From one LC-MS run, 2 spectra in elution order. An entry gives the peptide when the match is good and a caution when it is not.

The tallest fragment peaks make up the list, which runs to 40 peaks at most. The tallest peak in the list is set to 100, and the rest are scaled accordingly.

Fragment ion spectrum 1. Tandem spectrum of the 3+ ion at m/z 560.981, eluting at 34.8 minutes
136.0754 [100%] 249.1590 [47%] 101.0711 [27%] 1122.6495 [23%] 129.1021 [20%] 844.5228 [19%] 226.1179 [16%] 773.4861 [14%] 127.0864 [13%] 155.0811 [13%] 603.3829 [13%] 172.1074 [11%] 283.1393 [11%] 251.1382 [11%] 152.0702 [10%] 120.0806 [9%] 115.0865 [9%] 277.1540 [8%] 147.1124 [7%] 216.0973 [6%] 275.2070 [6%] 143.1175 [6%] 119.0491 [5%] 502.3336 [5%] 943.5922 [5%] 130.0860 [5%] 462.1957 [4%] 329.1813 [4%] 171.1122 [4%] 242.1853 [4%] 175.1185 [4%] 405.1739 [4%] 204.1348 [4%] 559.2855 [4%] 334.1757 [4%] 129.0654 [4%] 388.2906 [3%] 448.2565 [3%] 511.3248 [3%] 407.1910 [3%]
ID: no reliable match
Observed mass: 1679.921 Da

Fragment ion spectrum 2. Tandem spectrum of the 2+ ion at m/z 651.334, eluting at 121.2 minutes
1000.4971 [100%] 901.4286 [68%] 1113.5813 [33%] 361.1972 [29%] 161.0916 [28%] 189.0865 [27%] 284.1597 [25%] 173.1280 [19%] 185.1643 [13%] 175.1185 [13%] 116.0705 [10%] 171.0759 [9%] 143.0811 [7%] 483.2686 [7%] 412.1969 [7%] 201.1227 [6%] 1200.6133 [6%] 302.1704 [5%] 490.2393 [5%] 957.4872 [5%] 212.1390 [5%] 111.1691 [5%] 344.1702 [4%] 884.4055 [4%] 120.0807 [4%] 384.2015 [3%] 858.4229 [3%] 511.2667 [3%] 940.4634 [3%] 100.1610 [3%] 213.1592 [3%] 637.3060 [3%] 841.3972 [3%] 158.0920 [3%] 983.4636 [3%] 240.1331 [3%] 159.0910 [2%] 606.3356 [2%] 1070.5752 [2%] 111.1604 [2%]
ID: TVTVPM(+15.99)YRYR, 70%
Observed mass: 1300.653 Da
Explained peaks:
mz,ion
158.0920,y1-NH3
173.1280,a2
175.1185,y1
201.1227,b2
284.1597,b3-H2O
302.1704,b3
884.4055,y6-NH3
901.4286,y6
983.4636,y7-NH3
1000.4971,y7
1200.6133,y9

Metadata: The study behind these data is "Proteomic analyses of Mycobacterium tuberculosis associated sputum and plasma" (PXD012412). The study's record names Mycobacterium tuberculosis and Homo sapiens. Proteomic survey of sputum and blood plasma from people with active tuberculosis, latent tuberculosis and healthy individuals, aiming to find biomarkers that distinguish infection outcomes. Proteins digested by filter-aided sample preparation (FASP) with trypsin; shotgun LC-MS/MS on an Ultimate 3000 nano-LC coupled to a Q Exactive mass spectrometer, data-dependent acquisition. Sample conditions: extract: FASP tryptic digest. Protease for the digest: trypsin. The mass spectrometer used was Q Exactive, with HCD as the fragmentation method.